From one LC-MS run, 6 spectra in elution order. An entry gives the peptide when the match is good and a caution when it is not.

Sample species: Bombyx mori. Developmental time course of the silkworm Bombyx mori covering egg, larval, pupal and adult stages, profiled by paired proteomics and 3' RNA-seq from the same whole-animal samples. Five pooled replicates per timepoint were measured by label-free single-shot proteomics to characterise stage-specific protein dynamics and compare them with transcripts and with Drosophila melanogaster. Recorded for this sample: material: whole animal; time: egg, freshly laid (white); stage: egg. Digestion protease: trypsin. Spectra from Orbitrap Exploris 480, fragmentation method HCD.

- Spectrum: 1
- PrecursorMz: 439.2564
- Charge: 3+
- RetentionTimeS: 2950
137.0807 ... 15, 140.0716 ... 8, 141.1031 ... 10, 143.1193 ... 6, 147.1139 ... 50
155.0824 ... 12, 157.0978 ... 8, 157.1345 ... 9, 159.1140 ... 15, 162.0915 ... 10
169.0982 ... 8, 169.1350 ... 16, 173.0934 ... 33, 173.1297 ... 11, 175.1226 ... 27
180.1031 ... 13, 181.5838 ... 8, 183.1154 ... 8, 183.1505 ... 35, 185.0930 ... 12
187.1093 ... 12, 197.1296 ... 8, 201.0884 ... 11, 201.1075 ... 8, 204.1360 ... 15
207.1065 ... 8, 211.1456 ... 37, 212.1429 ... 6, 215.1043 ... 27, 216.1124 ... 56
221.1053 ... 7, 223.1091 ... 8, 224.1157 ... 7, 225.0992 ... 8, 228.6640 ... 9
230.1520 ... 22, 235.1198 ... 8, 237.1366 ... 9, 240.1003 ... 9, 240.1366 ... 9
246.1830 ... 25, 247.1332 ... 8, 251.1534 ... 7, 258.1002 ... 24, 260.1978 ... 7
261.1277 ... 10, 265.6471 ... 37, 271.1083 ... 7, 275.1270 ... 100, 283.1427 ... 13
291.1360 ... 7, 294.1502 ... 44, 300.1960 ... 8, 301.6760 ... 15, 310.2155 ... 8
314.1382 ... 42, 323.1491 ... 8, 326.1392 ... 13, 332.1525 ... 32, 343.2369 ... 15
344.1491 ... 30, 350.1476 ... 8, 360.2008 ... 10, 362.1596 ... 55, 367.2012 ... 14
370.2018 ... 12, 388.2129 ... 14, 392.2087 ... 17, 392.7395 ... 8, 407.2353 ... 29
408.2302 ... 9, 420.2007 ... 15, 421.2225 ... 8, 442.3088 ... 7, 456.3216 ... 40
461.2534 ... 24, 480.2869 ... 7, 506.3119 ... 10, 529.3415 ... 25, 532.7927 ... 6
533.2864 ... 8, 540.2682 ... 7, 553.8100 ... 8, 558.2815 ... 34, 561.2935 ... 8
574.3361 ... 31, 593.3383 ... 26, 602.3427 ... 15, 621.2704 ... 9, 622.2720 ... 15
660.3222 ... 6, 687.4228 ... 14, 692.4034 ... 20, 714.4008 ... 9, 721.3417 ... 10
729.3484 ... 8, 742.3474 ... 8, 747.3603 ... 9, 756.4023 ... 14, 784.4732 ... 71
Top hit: HHIASNSLPIVK, 99%
Monoisotopic mass: 1314.7408 Da
Backbone bonds with an ion: 7 of 11
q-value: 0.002
Neutral mass: 1314.747 Da
Annotated peaks: 147.1139 y1, 246.1830 y2, 456.3216 y4, 228.6640 y4 2+, 275.1270 b2, 388.2129 b3, 660.3222 b6, 747.3603 b7, 370.2018 b3-H2O, 729.3484 b7-H2O, 247.1332 a2

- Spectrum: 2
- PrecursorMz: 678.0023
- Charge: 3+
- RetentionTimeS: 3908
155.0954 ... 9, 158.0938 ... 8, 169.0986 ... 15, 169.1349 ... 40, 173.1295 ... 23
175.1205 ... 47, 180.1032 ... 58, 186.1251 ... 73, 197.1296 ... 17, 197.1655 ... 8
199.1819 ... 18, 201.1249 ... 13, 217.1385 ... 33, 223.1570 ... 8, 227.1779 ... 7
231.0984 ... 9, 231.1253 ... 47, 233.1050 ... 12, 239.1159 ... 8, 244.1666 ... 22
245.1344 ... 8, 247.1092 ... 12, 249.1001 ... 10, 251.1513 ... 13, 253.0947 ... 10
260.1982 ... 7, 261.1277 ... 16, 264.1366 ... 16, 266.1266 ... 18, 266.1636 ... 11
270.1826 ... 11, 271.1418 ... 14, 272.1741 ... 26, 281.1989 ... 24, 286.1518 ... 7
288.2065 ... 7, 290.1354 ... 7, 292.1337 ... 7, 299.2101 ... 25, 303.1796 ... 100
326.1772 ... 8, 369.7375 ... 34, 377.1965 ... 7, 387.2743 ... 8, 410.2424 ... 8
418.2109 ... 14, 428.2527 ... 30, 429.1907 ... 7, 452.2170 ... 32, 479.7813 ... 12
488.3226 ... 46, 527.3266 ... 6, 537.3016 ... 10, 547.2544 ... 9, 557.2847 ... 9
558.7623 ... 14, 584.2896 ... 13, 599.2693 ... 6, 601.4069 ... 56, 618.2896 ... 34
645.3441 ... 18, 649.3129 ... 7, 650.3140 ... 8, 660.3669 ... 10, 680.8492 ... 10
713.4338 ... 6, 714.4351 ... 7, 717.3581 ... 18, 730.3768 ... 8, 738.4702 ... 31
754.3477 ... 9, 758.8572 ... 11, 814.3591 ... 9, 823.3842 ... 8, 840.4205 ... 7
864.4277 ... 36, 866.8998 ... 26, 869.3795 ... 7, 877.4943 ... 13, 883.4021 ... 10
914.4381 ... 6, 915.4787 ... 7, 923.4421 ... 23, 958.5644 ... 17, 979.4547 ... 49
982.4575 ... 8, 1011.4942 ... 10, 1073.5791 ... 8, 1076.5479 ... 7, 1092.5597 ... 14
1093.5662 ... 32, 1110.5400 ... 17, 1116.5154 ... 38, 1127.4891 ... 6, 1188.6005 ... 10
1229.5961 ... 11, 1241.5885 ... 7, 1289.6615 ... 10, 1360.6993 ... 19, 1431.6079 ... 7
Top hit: GKLSEGETLHDFVAEDQR via the M+1 peak, 99%
Monoisotopic mass: 2029.9705 Da
Backbone bonds with an ion: 14 of 17
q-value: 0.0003
Species: Bombyx mori
Neutral mass: 2030.985 Da (M+1 peak)
Annotated peaks: 175.1205 y1, 303.1796 y2, 418.2109 y3, 547.2544 y4, 618.2896 y5, 717.3581 y6, 864.4277 y7, 979.4547 y8, 1116.5154 y9, 558.7623 y9 2+, 1229.5961 y10, 758.8572 y13 2+, 823.3842 y14 2+, 866.8998 y15 2+, 923.4421 y16 2+, 186.1251 b2, 299.2101 b3, 915.4787 b9, 584.2896 b11 2+, 158.0938 y1-NH3, 286.1518 y2-NH3, 914.4381 y16-H2O 2+, 169.0986 b2-NH3, 281.1989 b3-H2O, 649.3129 b12-NH3 2+

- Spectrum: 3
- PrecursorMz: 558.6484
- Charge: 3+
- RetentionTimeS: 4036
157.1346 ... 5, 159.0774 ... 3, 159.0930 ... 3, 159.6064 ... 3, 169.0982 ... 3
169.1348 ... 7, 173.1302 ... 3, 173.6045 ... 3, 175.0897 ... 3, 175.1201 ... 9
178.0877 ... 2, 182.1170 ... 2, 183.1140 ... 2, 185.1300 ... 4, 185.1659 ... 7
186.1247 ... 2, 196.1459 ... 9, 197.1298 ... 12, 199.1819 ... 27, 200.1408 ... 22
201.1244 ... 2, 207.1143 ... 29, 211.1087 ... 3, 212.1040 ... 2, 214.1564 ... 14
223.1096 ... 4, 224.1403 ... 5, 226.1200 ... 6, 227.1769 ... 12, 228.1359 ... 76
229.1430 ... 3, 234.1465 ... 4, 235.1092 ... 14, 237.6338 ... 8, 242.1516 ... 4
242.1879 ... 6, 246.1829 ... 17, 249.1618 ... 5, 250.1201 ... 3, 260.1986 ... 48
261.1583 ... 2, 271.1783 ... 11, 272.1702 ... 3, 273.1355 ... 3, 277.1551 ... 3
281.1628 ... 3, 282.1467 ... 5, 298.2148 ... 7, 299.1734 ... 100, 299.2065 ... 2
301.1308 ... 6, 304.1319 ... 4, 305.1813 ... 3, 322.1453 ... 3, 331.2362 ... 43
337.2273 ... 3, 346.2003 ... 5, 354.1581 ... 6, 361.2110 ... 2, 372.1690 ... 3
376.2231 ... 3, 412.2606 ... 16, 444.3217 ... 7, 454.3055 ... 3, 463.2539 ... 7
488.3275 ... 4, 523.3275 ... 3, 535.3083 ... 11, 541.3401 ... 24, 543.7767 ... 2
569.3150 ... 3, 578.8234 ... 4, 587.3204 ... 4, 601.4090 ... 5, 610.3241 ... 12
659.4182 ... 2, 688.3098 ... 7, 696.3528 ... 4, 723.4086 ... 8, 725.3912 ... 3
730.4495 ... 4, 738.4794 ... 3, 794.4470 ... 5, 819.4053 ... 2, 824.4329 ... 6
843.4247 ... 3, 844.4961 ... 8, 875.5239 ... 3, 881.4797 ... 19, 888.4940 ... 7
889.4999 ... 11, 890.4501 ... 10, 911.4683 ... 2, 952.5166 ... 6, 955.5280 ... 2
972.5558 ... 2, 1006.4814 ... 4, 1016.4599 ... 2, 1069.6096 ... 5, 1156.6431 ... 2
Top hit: QIIYSPQNAK[+57.0215]IDVK, 40%; else something else, 60%
Neutral mass: 1672.923 Da
Annotated peaks: 246.1829 y2, 361.2110 y3, 659.4182 y5, 730.4495 y6, 844.4961 y7, 972.5558 y8, 1069.6096 y9, 535.3083 y9 2+, 1156.6431 y10, 578.8234 y10 2+, 242.1516 b2, 955.5280 y8-NH3, 224.1403 b2-H2O, 337.2273 b3-H2O, 587.3204 b5-H2O, 214.1564 a2

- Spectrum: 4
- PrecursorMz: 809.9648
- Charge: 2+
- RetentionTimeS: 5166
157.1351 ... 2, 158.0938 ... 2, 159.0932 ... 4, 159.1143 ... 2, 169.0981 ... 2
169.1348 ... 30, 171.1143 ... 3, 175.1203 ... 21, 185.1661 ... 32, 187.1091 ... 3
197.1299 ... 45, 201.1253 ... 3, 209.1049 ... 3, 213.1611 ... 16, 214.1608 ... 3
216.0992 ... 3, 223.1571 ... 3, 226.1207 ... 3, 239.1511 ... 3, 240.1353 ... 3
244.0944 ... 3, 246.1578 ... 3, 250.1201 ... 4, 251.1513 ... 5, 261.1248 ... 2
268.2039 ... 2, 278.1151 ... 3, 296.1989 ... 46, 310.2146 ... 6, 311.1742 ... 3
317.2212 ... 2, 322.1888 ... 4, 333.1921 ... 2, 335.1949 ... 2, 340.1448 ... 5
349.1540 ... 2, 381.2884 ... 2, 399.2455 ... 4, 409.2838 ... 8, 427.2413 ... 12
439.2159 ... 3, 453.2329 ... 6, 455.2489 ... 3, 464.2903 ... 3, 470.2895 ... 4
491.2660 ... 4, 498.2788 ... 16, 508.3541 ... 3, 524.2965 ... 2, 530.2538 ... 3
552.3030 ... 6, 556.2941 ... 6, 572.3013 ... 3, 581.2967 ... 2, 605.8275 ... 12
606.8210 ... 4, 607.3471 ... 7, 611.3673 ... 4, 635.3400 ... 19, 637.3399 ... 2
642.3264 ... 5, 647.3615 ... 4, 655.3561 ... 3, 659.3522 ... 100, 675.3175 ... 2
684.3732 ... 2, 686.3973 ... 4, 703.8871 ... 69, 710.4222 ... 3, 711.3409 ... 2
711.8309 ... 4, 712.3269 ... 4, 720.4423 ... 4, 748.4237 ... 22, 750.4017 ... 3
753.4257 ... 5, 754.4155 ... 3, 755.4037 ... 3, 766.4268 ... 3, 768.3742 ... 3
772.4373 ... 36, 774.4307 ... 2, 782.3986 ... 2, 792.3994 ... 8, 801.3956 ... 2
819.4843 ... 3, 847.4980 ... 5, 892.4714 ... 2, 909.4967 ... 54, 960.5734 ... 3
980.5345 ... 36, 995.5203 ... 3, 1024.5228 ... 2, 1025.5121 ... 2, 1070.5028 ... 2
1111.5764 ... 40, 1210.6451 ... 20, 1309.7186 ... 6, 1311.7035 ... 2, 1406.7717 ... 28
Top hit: IVPVVMAHLPAGTSAR, 99%
Monoisotopic mass: 1617.9025 Da
Backbone bonds with an ion: 13 of 15
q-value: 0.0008
Species: Bombyx mori
Neutral mass: 1617.915 Da
Termini: one end was not made by the enzyme
Annotated peaks: 175.1203 y1, 246.1578 y2, 333.1921 y3, 491.2660 y5, 659.3522 y7, 772.4373 y8, 909.4967 y9, 455.2489 y9 2+, 980.5345 y10, 1111.5764 y11, 556.2941 y11 2+, 1210.6451 y12, 605.8275 y12 2+, 1309.7186 y13, 655.3561 y13 2+, 1406.7717 y14, 703.8871 y14 2+, 753.4257 y15 2+, 213.1611 b2, 310.2146 b3, 409.2838 b4, 508.3541 b5, 847.4980 b8, 960.5734 b9, 158.0938 y1-NH3, 642.3264 y7-NH3, 755.4037 y8-NH3, 892.4714 y9-NH3, 185.1661 a2, 381.2884 a4, 169.0981 int. PA, 169.1348 int. VP-CO, 197.1299 int. VP, 209.1049 int. AH, 223.1571 int. HL-CO, 226.1207 int. PAG, 251.1513 int. HL, 296.1989 int. VPV, 322.1888 int. AHL, 340.1448 int. MAH, 427.2413 int. PVVM, 439.2159 int. VMAH, 453.2329 int. MAHL, 498.2788 int. PVVMA, 635.3400 int. PVVMAH

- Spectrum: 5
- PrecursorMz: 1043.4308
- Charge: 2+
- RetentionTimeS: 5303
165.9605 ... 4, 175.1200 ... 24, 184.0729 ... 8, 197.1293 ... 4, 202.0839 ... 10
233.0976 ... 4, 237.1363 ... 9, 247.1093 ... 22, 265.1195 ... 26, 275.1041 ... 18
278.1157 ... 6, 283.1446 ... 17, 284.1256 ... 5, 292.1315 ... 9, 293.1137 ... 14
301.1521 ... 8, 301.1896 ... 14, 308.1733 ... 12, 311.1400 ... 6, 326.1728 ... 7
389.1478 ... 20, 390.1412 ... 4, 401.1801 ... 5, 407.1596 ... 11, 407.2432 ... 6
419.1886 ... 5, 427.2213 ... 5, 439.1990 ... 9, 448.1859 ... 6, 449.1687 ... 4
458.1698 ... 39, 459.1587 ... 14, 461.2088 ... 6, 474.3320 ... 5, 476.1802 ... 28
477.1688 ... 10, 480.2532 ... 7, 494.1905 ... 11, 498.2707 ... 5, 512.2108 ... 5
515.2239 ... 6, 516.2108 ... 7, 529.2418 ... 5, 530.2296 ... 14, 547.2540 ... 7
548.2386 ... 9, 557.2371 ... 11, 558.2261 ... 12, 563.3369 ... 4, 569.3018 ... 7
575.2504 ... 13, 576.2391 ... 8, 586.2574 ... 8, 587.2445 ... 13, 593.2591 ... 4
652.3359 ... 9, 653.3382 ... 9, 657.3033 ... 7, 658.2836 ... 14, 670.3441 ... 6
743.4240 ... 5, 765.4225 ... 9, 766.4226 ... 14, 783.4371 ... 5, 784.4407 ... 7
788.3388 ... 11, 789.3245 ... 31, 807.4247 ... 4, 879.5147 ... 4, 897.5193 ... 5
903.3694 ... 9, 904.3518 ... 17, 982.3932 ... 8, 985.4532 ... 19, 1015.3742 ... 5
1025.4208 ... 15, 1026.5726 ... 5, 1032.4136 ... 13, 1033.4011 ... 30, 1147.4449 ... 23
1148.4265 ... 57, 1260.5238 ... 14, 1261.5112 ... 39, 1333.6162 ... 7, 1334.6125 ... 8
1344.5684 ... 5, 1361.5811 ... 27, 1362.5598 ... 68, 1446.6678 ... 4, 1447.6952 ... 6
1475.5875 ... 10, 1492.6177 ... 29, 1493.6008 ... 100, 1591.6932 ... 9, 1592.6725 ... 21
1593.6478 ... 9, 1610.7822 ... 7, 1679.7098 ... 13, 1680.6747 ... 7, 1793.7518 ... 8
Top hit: EYNSVMTLDEDMAAN[-17.0265]EDR, 75%; else something else, 25%
Neutral mass: 2084.847 Da
Annotated peaks: 175.1200 y1, 419.1886 y3, 516.2108 y4, 587.2445 y5, 658.2836 y6, 789.3245 y7, 904.3518 y8, 1033.4011 y9, 1148.4265 y10, 1261.5112 y11, 1362.5598 y12, 1493.6008 y13, 1592.6725 y14, 1679.7098 y15, 1793.7518 y16, 293.1137 b2, 407.1596 b3, 494.1905 b4, 593.2591 b5, 401.1801 y3-H2O, 1015.3742 y9-H2O, 1344.5684 y12-H2O, 1475.5875 y13-H2O, 788.3388 y14-NH3 2+, 275.1041 b2-H2O, 389.1478 b3-H2O, 476.1802 b4-H2O, 477.1688 b4-NH3, 575.2504 b5-H2O, 576.2391 b5-NH3, 265.1195 a2, 184.0729 int. NS-H2O, 202.0839 int. NS, 233.0976 int. MT, 278.1157 int. YN, 283.1446 int. NSV-H2O, 301.1521 int. NSV, 461.2088 int. MTLD

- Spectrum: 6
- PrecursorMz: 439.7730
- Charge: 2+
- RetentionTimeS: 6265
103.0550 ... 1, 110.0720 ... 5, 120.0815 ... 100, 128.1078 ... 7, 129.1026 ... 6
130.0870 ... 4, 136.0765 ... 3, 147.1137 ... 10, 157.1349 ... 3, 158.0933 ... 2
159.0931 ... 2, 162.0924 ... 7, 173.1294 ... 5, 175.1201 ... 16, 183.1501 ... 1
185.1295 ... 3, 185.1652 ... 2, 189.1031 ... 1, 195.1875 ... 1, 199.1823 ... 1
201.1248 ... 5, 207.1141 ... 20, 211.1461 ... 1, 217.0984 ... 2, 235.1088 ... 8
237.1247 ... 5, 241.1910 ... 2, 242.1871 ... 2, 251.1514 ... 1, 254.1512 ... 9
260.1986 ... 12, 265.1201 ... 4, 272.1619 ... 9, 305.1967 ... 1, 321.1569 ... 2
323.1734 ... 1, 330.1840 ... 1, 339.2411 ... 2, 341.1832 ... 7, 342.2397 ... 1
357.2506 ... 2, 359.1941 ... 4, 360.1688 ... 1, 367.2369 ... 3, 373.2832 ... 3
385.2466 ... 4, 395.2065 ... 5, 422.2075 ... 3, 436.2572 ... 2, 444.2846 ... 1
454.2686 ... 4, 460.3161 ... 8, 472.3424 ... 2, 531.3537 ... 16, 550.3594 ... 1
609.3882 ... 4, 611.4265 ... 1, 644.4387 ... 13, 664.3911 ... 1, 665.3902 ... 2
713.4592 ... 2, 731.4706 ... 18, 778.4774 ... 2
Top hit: FSIASILK, 95%
Monoisotopic mass: 877.5273 Da
Backbone bonds with an ion: 7 of 7
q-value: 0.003
Neutral mass: 877.531 Da
Annotated peaks: 147.1137 y1, 260.1986 y2, 373.2832 y3, 460.3161 y4, 531.3537 y5, 644.4387 y6, 731.4706 y7, 235.1088 b2, 129.1026 y1-H2O, 130.0870 y1-NH3, 242.1871 y2-H2O, 713.4592 y7-H2O, 217.0984 b2-H2O, 330.1840 b3-H2O, 207.1141 a2, 157.1349 int. IA-CO, 173.1294 int. SI-CO, 185.1295 int. IA, 201.1248 int. SI, 254.1512 int. SIA-H2O, 272.1619 int. SIA, 359.1941 int. SIAS, 385.2466 int. IASI, 120.0815 Imm-F